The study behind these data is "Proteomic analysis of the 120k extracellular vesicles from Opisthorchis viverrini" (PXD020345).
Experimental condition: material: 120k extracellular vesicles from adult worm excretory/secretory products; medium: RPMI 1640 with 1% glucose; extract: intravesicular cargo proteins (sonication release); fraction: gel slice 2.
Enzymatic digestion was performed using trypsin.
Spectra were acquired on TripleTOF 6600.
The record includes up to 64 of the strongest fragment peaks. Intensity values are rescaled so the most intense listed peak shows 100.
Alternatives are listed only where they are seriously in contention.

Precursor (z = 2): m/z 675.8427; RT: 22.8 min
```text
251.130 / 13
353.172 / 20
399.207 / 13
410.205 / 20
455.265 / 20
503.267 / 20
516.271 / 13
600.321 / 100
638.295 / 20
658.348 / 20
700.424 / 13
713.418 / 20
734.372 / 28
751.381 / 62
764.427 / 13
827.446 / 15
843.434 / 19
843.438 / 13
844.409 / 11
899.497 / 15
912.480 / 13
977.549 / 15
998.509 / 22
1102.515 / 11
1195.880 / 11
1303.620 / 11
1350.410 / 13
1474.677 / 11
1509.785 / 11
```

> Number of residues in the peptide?
A total of 12 residues.

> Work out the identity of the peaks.
  503.267 y4
  600.321 y5
  713.418 y6
  827.446 y7
  998.509 y9
  410.205 b4
  638.295 b6
  751.381 b7
  399.207 int. GNNI

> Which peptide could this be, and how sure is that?
1. [Gln->pyro-Glu]-QLQGNNIPPVC[Carbamidomethyl]K [confident, 99%]

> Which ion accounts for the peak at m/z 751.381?
The peak at m/z 751.381 belongs to b7, i.e. the first 7 residues (QLQGNNI), charge 1+.

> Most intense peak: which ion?
Peak m/z 600.321 -> y5: the last 5 residues (PPVCK), charge 1+.

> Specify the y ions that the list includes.
y4, y5, y6, y7 and y9.